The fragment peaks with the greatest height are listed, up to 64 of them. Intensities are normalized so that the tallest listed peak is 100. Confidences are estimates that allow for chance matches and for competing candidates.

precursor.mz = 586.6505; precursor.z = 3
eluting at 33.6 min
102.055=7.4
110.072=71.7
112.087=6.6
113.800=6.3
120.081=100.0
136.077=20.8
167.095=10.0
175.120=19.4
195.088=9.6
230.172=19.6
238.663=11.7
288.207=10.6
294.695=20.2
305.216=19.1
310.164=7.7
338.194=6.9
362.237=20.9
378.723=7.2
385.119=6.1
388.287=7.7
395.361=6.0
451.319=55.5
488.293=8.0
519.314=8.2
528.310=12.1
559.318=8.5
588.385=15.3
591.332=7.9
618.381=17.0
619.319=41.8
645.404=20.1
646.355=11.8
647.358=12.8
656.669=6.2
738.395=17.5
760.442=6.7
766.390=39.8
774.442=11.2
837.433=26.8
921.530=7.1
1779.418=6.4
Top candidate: (tmtpro)-GPC(cam)FAFEGHK(tmtpro)
Confidence: 99%
PTMs: a TMTpro tag on the N-terminus, carbamidomethylation on C3 and a TMTpro tag on K10
Chemical formula: C68[13C]14H122N16[15N]4O20S
Precursor mass error: +4.6 ppm
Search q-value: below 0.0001
Protein match: Vacuolar protein sorting-associated protein 11 homolog (Vps11, Q91W86)
Taxon: Mus musculus
Peak assignments:
m/z 102.055: imm E
m/z 110.072: imm H
m/z 120.081: imm F
m/z 167.095: int. GH-CO
m/z 195.088: int. GH
m/z 294.695: y2 2+
m/z 305.216: intact tag
m/z 362.237: b1
m/z 378.723: y4-H2O 2+
m/z 451.319: y1
m/z 588.385: y2
m/z 591.332: a3
m/z 619.319: b3
m/z 645.404: y3
m/z 738.395: a4
m/z 766.390: b4
m/z 774.442: y4
m/z 837.433: b5

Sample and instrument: Sample origin: Mus musculus. Medial prefrontal cortex lysed in SDS buffer with protease inhibitors, reduced with DTT, alkylated with iodoacetamide, acetone precipitated, digested, TMT labelled; LC-MS/MS on Orbitrap Fusion Lumos. Experimental condition: material: medial prefrontal cortex. Proteins were subjected to digestion with trypsin. Measurements were performed with Orbitrap Fusion Lumos as the instrument.